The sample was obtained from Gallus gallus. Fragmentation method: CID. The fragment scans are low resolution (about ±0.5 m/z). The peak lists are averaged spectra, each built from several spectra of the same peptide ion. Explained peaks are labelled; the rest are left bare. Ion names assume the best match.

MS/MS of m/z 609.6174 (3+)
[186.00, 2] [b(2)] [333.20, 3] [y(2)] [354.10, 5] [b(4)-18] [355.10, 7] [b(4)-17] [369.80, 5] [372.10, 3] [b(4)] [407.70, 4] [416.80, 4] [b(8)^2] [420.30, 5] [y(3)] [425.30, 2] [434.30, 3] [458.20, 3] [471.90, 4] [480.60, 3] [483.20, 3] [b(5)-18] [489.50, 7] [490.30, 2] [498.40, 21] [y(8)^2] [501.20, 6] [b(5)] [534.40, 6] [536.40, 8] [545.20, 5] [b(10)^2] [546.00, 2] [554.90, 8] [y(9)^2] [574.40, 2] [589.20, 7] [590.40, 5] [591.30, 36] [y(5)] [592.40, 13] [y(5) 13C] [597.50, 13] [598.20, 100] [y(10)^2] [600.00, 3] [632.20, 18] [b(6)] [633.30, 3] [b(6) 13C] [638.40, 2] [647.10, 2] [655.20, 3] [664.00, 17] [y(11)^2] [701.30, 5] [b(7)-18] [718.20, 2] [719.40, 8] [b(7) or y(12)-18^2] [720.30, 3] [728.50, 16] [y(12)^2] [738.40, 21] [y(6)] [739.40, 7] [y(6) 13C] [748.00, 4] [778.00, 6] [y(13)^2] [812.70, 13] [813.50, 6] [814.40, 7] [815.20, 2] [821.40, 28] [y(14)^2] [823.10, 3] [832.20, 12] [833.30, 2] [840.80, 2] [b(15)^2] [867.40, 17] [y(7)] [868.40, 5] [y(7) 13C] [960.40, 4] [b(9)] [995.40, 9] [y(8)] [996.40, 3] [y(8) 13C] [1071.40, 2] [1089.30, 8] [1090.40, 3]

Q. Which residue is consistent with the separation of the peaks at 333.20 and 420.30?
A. The gap comes to 87.10. The residue that fits is serine (S), residue mass 87.03.

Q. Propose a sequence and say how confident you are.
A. GQSVEMSIQEFGNSWK
Certainty: near certain, 99%

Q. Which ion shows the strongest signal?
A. The ion observed at m/z 598.20 is y(10)^2. It represents the last 10 residues (SIQEFGNSWK), charge 2+.